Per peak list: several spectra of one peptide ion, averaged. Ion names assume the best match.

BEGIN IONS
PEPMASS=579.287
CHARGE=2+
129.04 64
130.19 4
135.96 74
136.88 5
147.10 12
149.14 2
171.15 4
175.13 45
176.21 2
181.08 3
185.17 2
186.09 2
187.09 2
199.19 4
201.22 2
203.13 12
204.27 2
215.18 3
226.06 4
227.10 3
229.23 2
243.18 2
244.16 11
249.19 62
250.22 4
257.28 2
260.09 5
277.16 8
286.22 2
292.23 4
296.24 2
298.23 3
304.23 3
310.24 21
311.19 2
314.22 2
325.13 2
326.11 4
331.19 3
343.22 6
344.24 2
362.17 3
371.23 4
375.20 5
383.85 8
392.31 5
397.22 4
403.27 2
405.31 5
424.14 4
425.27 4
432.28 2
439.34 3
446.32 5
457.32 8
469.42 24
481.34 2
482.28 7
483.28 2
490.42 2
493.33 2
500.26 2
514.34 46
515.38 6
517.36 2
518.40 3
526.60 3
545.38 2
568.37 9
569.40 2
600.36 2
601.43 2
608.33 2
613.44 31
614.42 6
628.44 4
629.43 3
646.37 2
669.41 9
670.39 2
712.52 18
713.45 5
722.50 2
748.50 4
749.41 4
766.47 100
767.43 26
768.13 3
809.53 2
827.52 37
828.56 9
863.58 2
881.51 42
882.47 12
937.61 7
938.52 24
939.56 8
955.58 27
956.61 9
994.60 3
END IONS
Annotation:
147.10,y1
310.24,y2
457.32,y3
514.34,y4
613.44,y5
712.52,y6
827.52,y7
955.58,y8
203.13,b2
331.19,b3
446.32,b4
545.38,b5
292.23,y2-18
439.34,y3-18
809.53,y7-18
937.61,y8-18
938.52,y8-17
469.42,y8-18^2
185.17,b2-18
314.22,b3-17
994.60,b9-17
175.13,a2
135.96,immonium Y
515.38,y4 iso1
614.42,y5 iso1
713.45,y6 iso1
828.56,y7 iso1
939.56,y8-17 iso1
956.61,y8 iso1
Best match: AMQDVVGFYK (secure, 99%)
Intensity explained: 47%; Bond coverage: 8 of 9

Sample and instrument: Sample species: Zea mays. The spectra were recorded with HCD fragmentation. Fragment tolerance: 0.5 m/z.